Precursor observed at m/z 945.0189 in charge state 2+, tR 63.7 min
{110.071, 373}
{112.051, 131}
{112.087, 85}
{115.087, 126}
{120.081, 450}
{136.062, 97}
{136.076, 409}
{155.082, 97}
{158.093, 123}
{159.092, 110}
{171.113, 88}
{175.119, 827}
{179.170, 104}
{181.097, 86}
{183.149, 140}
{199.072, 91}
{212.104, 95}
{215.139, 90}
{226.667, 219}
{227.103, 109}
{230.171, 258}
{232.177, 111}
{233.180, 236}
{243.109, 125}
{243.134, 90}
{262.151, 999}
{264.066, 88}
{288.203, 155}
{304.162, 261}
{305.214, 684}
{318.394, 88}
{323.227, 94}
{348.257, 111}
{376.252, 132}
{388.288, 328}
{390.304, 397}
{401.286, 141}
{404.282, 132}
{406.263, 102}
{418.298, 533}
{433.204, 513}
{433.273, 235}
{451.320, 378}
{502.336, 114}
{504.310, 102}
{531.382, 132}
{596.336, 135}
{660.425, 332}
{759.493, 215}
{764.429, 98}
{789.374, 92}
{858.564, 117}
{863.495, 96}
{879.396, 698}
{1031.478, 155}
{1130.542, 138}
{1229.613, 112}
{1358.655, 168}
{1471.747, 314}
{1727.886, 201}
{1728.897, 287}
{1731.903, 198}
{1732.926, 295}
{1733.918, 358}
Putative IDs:
1) [+304.2071]-ILEVVNQIQDEER (99%)
Modified residues: a TMTpro tag on the N-terminus
Molecular formula: C75[13C]7H138N20[15N]2O28
Precursor mass error: +0.3 ppm
Bonds covered: 9 of 12
Measured neutral mass: 1888.023 Da
Order taken from the database: N6-Q7, I8-D10
Matched peaks:
y1	175.119
tag ion	305.214
b1	418.298
y3	433.204
a1	390.304
b3	660.425
y12	1471.747
y2	304.162
b4	759.493
y11	1358.655
y8	1031.478
y9	1130.542
b2	531.382
y1-NH3	158.093
b5	858.564
y10	1229.613
y6	789.374
imm. R-NH3	112.087

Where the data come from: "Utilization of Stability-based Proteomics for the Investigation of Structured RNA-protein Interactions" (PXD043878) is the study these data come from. The material is from Homo sapiens. Recorded for this sample: strain: LNCaP; material: nuclear lysate. Protein cleavage by trypsin. The fragmentation method was HCD, and the measurements were made on Orbitrap Exploris 480.